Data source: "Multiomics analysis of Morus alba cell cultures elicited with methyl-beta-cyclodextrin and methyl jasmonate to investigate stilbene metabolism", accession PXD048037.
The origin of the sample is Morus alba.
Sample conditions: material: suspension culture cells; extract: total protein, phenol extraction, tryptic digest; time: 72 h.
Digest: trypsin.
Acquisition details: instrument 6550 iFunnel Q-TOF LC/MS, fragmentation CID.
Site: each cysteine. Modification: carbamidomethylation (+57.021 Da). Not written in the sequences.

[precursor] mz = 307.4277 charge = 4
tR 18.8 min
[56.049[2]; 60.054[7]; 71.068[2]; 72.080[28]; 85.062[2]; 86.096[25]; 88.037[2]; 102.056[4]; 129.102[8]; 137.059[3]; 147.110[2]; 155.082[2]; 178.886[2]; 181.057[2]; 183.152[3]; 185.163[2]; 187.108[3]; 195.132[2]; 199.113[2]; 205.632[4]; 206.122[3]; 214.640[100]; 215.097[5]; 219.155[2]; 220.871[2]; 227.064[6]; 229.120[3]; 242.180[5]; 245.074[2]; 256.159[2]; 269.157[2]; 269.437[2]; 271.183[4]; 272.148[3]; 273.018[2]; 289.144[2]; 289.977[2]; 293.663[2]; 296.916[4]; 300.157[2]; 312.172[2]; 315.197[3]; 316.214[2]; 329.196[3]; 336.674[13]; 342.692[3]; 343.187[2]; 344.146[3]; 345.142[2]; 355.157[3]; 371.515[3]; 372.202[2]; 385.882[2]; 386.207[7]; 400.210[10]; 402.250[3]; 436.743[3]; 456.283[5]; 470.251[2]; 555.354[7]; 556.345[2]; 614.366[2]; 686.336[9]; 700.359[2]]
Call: IKDVVEDPRR
Estimated probability: 75%
Also possible: none close
Observed mass: 1225.682 Da
Peak identities:
[56.049[2] [n/a]; 60.054[7] [n/a]; 71.068[2] [n/a]; 72.080[28] [V immonium]; 85.062[2] [n/a]; 86.096[25] [L/I immonium]; 88.037[2] [n/a]; 102.056[4] [E immonium]; 129.102[8] [n/a]; 137.059[3] [n/a]; 147.110[2] [n/a]; 155.082[2] [n/a]; 178.886[2] [n/a]; 181.057[2] [n/a]; 183.152[3] [n/a]; 185.163[2] [n/a]; 187.108[3] [n/a]; 195.132[2] [n/a]; 199.113[2] [n/a]; 205.632[4] [n/a]; 206.122[3] [n/a]; 214.640[100] [y3^2]; 215.097[5] [n/a]; 219.155[2] [n/a]; 220.871[2] [n/a]; 227.064[6] [n/a]; 229.120[3] [VE internal]; 242.180[5] [n/a]; 245.074[2] [n/a]; 256.159[2] [n/a]; 269.157[2] [n/a]; 269.437[2] [n/a]; 271.183[4] [n/a]; 272.148[3] [n/a]; 273.018[2] [n/a]; 289.144[2] [n/a]; 289.977[2] [n/a]; 293.663[2] [n/a]; 296.916[4] [n/a]; 300.157[2] [n/a]; 312.172[2] [n/a]; 315.197[3] [n/a]; 316.214[2] [n/a]; 329.196[3] [n/a]; 336.674[13] [y5^2]; 342.692[3] [n/a]; 343.187[2] [n/a]; 344.146[3] [VED internal]; 345.142[2] [n/a]; 355.157[3] [n/a]; 371.515[3] [n/a]; 372.202[2] [n/a]; 385.882[2] [n/a]; 386.207[7] [y6^2]; 400.210[10] [b7^2]; 402.250[3] [n/a]; 436.743[3] [n/a]; 456.283[5] [b4]; 470.251[2] [n/a]; 555.354[7] [b5]; 556.345[2] [n/a]; 614.366[2] [n/a]; 686.336[9] [n/a]; 700.359[2] [n/a]]